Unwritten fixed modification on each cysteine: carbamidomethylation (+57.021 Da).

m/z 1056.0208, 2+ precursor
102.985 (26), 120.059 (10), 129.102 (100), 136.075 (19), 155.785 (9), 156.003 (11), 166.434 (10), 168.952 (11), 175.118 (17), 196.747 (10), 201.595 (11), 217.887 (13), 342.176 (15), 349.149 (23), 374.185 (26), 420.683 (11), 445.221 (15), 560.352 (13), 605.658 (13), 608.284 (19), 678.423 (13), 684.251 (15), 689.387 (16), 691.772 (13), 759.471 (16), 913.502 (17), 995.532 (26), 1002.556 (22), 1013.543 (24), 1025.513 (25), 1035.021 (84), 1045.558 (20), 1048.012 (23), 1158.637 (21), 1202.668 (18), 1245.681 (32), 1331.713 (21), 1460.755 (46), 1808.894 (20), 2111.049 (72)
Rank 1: MKNAYEESLDQLETLK[Carbamyl]R - 85%
Mods: carbamylation on K16; Calculated mass: 2110.0365 Da; Mass error: -4.5 ppm; Explained intensity: 33%; Backbone bonds with an ion: 9 of 16; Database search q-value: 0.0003; Protein's organism: Mus musculus; Precursor neutral mass: 2110.027 Da
Identified fragments: y1 +R 175.118 | y4 +TLK[Carbamyl] 560.352 | y5 +E 689.387 | y8 +DQL 1045.558 | y9 +L 1158.637 | y10 +S 1245.681 | b3 +MKN 374.185 | b4 +A 445.221 | b5 +Y 608.284 | y7-NH3 913.502 | parent 2111.049 | NAY internal 349.149 | imm(Y) 136.075

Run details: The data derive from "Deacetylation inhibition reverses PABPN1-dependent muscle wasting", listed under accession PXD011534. The biological source of the sample is Mus musculus. Sample details: genotype: PABPN1 knockdown (shRNA); extract: acetyl-lysine peptide enrichment. The sample was digested using trypsin. The experiment used Q Exactive as its mass spectrometer.